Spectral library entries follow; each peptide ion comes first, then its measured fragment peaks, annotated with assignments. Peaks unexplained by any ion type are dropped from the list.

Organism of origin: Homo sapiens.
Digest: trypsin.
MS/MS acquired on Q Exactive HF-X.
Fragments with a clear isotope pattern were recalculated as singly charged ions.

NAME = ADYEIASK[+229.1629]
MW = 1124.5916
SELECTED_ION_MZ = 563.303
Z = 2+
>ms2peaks
102.055 : 6 immonium E
136.076 : 100 immonium Y
187.072 : 7 b2
230.171 : 66 intact tag
350.135 : 12 b3
376.277 : 29 y1
463.309 : 36 y2
534.346 : 55 y3
647.430 : 19 y4
776.474 : 5 y5
$$$$
Chance of being right: 0.99

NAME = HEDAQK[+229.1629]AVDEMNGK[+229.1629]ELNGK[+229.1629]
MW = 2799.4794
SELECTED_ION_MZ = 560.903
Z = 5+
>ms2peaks
102.055 : 19 immonium E
104.053 : 21 immonium M
110.072 : 73 immonium H
230.171 : 100 intact tag
239.115 : 16 a2
245.078 : 11 internal ED
249.099 : 10 b2-H2O
267.110 : 35 b2
376.277 : 29 y1
382.137 : 10 b3
433.298 : 40 y2
453.174 : 10 b4
530.314 : 12 y3-NH3
544.332 : 9 internal GK[+229.1629]E
547.342 : 55 y3
581.234 : 12 b5
643.399 : 12 y4-NH3
658.375 : 8 internal NGK[+229.1629]E
938.492 : 84 b6
981.536 : 13 a7
1009.529 : 67 b7
1080.604 : 10 a8
1108.598 : 26 b8
1203.750 : 31 y7
1223.625 : 60 b9
1300.767 : 12 y8-NH3
1317.793 : 37 y8
1352.669 : 47 b10
$$$$
Chance of being right: 0.99

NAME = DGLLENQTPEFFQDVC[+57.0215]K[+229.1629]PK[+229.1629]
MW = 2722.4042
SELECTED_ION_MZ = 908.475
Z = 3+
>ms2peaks
101.071 : 9 immonium Q
102.055 : 8 immonium E
120.081 : 11 immonium F
173.056 : 12 b2
199.108 : 18 internal TP
226.083 : 22 internal EN-H2O
227.103 : 44 internal PE
230.171 : 86 intact tag
243.110 : 23 internal NQ
243.135 : 21 internal LE
244.094 : 9 internal EN
258.146 : 31 a3
286.141 : 100 b3
374.172 : 30 internal PEF
376.277 : 14 y1
399.225 : 10 b4
473.330 : 89 y2
764.328 : 8 internal PEFFQD
830.589 : 15 y3
990.620 : 37 y4
1089.689 : 64 y5
1204.716 : 31 y6
1315.750 : 9 y7-NH3
1332.776 : 28 y7
1479.844 : 35 y8
1626.913 : 34 y9
1755.958 : 10 y10
1853.010 : 89 y11
1954.056 : 14 y12
$$$$
Chance of being right: 0.99

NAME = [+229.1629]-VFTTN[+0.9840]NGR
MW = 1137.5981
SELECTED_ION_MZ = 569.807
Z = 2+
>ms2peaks
112.087 : 6 immonium R-NH3
158.093 : 9 y1-NH3
175.119 : 23 y1
215.114 : 3 y2-NH3
230.171 : 100 intact tag
232.141 : 8 y2
301.244 : 16 a1
329.157 : 7 y3-NH3
329.238 : 23 b1
346.184 : 52 y3
461.211 : 6 y4
476.308 : 8 b2
577.356 : 4 b3
793.431 : 8 b5
1138.608 : 17 prec
$$$$
Chance of being right: 0.99